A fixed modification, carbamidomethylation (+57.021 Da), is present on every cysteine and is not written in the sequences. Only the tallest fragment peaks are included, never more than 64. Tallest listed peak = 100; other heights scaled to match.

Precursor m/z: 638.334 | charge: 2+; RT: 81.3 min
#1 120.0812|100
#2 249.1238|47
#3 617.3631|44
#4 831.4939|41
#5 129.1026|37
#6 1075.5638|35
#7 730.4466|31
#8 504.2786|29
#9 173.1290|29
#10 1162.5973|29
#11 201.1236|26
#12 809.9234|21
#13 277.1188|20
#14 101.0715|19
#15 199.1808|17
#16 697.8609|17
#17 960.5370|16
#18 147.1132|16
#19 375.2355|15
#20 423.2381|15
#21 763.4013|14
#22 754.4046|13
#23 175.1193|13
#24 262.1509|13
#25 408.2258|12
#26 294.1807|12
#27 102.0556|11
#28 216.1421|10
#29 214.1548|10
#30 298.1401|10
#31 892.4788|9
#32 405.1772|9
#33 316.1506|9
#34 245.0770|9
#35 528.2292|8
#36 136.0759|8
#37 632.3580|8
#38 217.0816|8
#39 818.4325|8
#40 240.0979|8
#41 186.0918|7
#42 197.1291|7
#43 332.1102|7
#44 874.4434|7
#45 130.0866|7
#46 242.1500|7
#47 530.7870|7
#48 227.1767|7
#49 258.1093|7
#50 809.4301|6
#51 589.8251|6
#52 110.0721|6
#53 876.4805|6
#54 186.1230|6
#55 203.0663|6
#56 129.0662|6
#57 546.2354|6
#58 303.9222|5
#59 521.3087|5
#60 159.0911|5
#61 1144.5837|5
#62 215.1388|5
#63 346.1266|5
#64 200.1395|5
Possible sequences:
#1 ISDEKNRASQK	90%
Molecular formula: C51H90N18O20 | Calculated mass: 1274.6579 Da | Bonds covered: 5 of 10 | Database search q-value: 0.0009 | Protein: Zinc finger protein 318 (Znf318, Q99PP2) | Residues: 901-911 | Measured neutral mass: 1274.653 Da | Order taken from the database: K5-Q10
Fragment annotation:
147.1132  y(1)
831.4939  y(7)
960.5370  y(8)
1075.5638  y(9)
1162.5973  y(10)
201.1236  b(2)
316.1506  b(3)
129.1026  y(1)-H2O
130.0866  y(1)-NH3
1144.5837  y(10)-H2O
298.1401  b(3)-H2O
173.1290  a(2)
101.0715  imm(Q)
102.0556  imm(E)

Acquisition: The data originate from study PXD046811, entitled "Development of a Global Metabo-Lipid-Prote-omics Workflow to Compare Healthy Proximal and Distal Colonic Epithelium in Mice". Sample source (organism): Mus musculus. MTBE/MeOH/NH4Cl extraction; protein pellet lysed in urea, reduced, alkylated, trypsin digested, C18 desalted; nanoLC Q Exactive HF-X, DDA, positive mode. Recorded for this sample: genotype: wild type; health: healthy. Enzyme: trypsin. Acquisition details: instrument Q Exactive HF-X, fragmentation HCD.